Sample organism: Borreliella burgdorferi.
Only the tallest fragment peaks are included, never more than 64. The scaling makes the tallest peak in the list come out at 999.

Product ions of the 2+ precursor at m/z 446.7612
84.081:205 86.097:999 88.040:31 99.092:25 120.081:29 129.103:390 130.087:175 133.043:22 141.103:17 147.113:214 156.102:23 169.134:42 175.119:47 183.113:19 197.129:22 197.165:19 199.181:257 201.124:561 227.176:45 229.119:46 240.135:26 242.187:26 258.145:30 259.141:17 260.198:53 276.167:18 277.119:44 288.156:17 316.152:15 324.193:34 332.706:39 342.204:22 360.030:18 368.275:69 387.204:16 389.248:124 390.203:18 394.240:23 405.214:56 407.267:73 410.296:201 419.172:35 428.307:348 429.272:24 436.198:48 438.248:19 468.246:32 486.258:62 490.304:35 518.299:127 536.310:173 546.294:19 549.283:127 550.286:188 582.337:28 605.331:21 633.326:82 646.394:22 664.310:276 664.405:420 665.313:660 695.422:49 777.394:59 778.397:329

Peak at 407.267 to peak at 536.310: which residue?
Here the gap is 129.043, a match for glutamate (E) with its residue mass of 129.043.

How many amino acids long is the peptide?
The peptide has 7 residues.

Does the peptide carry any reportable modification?
Yes, it bears deamidation on N3.

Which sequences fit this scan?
{"KIN[Deamidated]EFIK": "99%"}

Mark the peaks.
86.097 imm(L/I) | 129.103 y1-H2O | 147.113 y1 | 84.081 imm(K-NH3) | 130.087 y1-NH3 | 536.310 y4 | 518.299 y4-H2O | 633.326 b5 | 407.267 y3 | 486.258 b4 | 260.198 y2 | 468.246 b4-H2O | 120.081 imm(F) | 242.187 b2 | 605.331 a5 | 438.248 p-NH3++ | 390.203 internal EFI